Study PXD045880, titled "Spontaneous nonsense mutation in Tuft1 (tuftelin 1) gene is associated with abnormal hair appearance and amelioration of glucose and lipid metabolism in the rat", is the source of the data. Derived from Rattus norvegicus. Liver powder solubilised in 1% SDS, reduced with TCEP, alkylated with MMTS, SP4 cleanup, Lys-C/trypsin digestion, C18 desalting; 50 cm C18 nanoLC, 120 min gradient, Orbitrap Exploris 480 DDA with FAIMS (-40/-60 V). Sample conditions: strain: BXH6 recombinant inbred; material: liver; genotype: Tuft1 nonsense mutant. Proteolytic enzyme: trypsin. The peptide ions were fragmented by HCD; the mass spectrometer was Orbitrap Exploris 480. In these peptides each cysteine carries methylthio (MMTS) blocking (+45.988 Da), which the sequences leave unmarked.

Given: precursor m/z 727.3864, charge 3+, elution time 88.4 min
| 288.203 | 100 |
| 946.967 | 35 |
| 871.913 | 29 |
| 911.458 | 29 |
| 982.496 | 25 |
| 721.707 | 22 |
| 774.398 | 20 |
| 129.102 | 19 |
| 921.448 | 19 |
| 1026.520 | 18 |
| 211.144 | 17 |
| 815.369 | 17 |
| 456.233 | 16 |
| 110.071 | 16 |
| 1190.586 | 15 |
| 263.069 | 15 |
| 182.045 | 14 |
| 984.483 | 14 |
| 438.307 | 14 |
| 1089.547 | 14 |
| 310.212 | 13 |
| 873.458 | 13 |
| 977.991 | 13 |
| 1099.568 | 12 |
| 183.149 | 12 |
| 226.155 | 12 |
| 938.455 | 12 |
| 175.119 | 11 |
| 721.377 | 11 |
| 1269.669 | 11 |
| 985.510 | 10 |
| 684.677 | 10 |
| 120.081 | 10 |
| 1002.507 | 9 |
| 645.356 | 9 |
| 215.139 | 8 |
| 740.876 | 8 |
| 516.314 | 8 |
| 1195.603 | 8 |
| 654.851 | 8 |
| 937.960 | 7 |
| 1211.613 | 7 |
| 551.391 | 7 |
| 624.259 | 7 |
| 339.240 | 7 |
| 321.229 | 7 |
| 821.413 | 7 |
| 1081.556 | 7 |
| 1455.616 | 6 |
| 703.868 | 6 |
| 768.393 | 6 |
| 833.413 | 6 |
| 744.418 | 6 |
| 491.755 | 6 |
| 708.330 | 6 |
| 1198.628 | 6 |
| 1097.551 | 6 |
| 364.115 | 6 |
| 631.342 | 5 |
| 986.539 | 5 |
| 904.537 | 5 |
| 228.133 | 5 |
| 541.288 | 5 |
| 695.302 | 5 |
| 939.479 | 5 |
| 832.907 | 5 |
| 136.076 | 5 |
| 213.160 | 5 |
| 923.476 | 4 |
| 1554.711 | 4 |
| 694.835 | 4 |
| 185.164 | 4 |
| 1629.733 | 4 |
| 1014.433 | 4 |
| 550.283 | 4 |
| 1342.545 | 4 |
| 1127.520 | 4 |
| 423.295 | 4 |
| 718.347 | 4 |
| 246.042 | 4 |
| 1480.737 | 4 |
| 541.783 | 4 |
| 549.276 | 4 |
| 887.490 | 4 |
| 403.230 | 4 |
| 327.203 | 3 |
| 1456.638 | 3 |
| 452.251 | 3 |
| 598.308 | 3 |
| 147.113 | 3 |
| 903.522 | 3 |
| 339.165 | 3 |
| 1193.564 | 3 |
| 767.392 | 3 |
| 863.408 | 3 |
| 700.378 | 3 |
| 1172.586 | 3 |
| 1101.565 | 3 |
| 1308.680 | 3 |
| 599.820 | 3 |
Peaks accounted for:
110.071  immonium H
175.119  y1
185.164  int. LV-CO
211.144  b4-NH3 2+
213.160  int. LV
226.155  b2
228.133  int. LN
288.203  y2
310.212  int. PLV
321.229  b3-H2O
327.203  int. LNV
339.240  b3
403.230  y3
423.295  int. PLVL
438.307  b4
456.233  y7 2+
491.755  y8 2+
516.314  y4
541.288  y9 2+
550.283  b10 2+
551.391  b5
598.308  y10 2+
599.820  b11 2+
645.356  y5
654.851  y11 2+
684.677  y18 3+
703.868  b13 2+
721.377  p-H2O 3+
721.707  p-NH3 3+
740.876  y13 2+
768.393  b14 2+
774.398  y6
815.369  y14 2+
832.907  b15 2+
833.413  b15 2+ iso1
863.408  y15-NH3 2+
871.913  y15 2+
911.458  y7
921.448  y16 2+
937.960  b17-H2O 2+
938.455  b17-NH3 2+
946.967  b17 2+
977.991  y17 2+
982.496  y8
1026.520  y18 2+
1081.556  y9
1099.568  b10
1195.603  y10
1198.628  b11
1269.669  b12
1308.680  y11
1480.737  y13
1629.733  y14
ID: KPLVLCGDLNVAHEEIDLR
Posterior probability: 0.90
Alternatives: none
Formula: C94H158N26O29S2
Precursor mass error: +11.2 ppm
Intensity explained: 68%
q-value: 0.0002
Protein match: DNA repair nuclease/redox regulator APEX1 (Apex1, P43138)
Protein positions: 202-220
Protein's organism: Rattus norvegicus